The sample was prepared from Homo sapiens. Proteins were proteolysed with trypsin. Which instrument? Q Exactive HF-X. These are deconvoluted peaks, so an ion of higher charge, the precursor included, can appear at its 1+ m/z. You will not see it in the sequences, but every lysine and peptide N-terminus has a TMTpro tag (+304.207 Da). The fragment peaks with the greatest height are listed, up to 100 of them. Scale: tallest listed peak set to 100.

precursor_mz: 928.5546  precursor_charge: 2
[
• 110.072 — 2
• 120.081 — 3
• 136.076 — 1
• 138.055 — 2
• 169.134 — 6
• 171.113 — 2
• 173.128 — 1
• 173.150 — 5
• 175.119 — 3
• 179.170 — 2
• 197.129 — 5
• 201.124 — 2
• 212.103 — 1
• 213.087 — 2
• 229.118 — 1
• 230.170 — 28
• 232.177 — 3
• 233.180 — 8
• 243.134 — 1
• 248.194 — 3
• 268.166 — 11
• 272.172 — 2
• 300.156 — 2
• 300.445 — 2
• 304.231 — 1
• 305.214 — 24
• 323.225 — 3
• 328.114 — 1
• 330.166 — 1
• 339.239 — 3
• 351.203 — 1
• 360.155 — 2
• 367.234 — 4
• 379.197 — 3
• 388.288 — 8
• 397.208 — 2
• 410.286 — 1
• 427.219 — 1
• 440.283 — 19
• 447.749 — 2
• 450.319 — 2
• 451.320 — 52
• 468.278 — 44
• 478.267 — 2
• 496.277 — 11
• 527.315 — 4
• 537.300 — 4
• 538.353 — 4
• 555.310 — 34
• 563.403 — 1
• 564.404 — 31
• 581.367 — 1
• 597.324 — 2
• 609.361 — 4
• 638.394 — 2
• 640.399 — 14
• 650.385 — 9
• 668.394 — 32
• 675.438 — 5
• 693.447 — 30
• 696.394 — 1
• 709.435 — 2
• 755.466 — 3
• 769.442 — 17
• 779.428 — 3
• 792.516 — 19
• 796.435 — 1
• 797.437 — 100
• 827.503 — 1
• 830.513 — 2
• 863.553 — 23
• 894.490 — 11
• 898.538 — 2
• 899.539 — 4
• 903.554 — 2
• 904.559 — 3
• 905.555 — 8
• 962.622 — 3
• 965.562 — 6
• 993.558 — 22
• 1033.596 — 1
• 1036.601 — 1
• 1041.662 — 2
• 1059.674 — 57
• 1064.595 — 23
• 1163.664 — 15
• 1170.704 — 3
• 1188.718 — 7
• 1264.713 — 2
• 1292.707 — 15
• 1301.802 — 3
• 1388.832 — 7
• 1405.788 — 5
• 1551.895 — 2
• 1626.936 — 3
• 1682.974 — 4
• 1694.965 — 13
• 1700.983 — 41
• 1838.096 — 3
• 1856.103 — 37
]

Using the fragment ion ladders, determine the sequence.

Precursor m/z 928.5546 at 2+ works out to 1855.095 Da neutral mass.

The y ladder begins at 19.018 (water plus a proton) and is read from the C-terminus:
y1 451.320: +432.302 = K(+304.21)
y2 564.404: +113.084 = L/I
y3 693.447: +129.043 = E
y4 792.516: +99.069 = V
y5 863.553: +71.037 = A
y6 962.622: +99.069 = V
y7 1059.674: +97.052 = P
y8 1188.718: +129.044 = E
y9 1301.802: +113.084 = L/I
y10 1388.832: +87.030 = S
Step from the final y ion to the whole peptide (MH+): 467.27 = Y with the terminal +304.21

The b-ion series, read from the N-terminus, with a start of 1.007 (one proton):
b1 468.278: +467.271 = Y with the terminal +304.21
b2 555.310: +87.032 = S
b3 668.394: +113.084 = L/I
b4 797.437: +129.043 = E
b5 894.490: +97.053 = P
b6 993.558: +99.068 = V
b7 1064.595: +71.037 = A
b8 1163.664: +99.069 = V
b9 1292.707: +129.043 = E
b10 1405.788: +113.081 = L/I
The whole peptide (MH+ - H2O) lies 432.30 above the last b ion, matching K(+304.21)

Calculated mass 1855.095 Da; matched peptide YSLEPVAVELK. The steps do not tell L from I, so the letters chosen there are not shown by the ladders.

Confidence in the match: 99%
Labelled peaks:
451.320 y1
564.404 y2
693.447 y3
792.516 y4
863.553 y5
962.622 y6
1059.674 y7
1188.718 y8
1301.802 y9
1388.832 y10
468.278 b1
555.310 b2
668.394 b3
797.437 b4
894.490 b5
993.558 b6
1064.595 b7
1163.664 b8
1292.707 b9
1405.788 b10
675.438 y3-H2O
1041.662 y7-H2O
1170.704 y8-H2O
537.300 b2-H2O
650.385 b3-H2O
779.428 b4-H2O
440.283 a1
527.315 a2
640.399 a3
769.442 a4
965.562 a6
1036.601 a7
1264.713 a9
1856.103 parent
169.134 int PV-CO
171.113 int VA
173.128 int SL-CO
197.129 int PV
201.124 int SL
229.118 int VE
243.134 int LE
268.166 int PVA
300.156 int AVE
330.166 int SLE
367.234 int PVAV
397.208 int EPVA
427.219 int SLEP
496.277 int PVAVE
609.361 int PVAVEL
136.076 immonium Y
305.214 tag ion